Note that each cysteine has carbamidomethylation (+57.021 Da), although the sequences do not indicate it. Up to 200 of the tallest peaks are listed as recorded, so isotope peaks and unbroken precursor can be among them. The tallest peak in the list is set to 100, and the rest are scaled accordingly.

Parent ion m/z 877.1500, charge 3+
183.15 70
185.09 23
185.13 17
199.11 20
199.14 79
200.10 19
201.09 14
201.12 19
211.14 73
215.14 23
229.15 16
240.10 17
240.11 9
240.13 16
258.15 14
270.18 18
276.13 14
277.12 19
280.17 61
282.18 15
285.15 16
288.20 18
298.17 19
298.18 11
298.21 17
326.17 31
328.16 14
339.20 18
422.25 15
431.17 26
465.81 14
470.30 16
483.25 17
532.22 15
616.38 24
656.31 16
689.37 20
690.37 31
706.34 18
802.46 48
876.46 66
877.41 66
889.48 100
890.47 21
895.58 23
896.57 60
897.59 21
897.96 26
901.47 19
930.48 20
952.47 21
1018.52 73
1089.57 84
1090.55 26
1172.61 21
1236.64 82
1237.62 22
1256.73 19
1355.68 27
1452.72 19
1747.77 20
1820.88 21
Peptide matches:
* VVVTGIGAITPLGNTFAESWQSLLR, fairly confident, 90%
PTMs: none
Intensity explained: 33%
Cleavages seen: 9 of 24
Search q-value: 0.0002
Taxon: Phaeodactylum tricornutum
Precursor neutral mass: 2628.428 Da
Order taken from the database: T4-T15, Q21-L23, L24-R25
Fragment annotation: 199.14 = b2, 258.15 = int. VTG, 288.20 = y2, 298.21 = b3, 470.30 = y4-H2O, 483.25 = int. PLGNT, 616.38 = y5, 802.46 = y6, 889.48 = y7, 901.47 = y16-H2O++, 1018.52 = y8, 1089.57 = y9, 1236.64 = y10

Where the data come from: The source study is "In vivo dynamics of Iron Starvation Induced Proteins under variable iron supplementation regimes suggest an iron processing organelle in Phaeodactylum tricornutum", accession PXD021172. The sample was taken from Phaeodactylum tricornutum. Peptides were produced with trypsin as the protease. Mass spectrometer used: Q Exactive Plus.